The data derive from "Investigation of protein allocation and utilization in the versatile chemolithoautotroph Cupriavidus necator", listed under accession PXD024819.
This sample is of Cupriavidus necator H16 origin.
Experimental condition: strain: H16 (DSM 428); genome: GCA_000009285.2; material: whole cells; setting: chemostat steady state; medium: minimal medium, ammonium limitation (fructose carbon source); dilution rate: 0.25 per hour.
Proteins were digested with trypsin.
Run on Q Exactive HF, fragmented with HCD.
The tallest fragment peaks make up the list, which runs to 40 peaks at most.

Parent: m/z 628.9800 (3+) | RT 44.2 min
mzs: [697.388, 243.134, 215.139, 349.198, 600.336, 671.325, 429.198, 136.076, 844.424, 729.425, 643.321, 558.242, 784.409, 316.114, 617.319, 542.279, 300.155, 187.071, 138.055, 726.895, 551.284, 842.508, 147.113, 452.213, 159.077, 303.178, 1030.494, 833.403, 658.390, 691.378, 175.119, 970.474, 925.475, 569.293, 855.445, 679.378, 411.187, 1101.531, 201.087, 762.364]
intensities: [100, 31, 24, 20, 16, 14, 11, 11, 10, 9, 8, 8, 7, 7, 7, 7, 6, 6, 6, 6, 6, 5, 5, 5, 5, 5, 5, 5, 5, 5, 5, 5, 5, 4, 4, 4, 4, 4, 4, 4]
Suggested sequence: IEIDAELAN[Deamidated]AM[Oxidation]PPEQVK (99%)
Monoisotopic mass: 1883.9186 Da
Intensity explained: 75%
Source protein: NAD-reducing hydrogenase HoxS subunit gamma (hoxU, P22318)
Position in protein: 176-192
Neutral mass: 1883.918 Da
Residues whose order the peaks leave open: I1-E2, I3-A5, P13-V16
Marked peaks: y1 (147.113), y5 (600.336), y6 (697.388), y6^2 (349.198), y7 (844.424), y9 (1030.494), y10 (1101.531), b2 (243.134), b5 (542.279), b6 (671.325), b7 (784.409), b8 (855.445), b9 (970.474), y6-H2O (679.378), a2 (215.139), internal DA-CO (159.077), internal DA (187.071), internal AE (201.087), internal IDA (300.155), internal DAE (316.114), internal EIDA (429.198), internal PPEQ (452.213), internal PPEQV (551.284)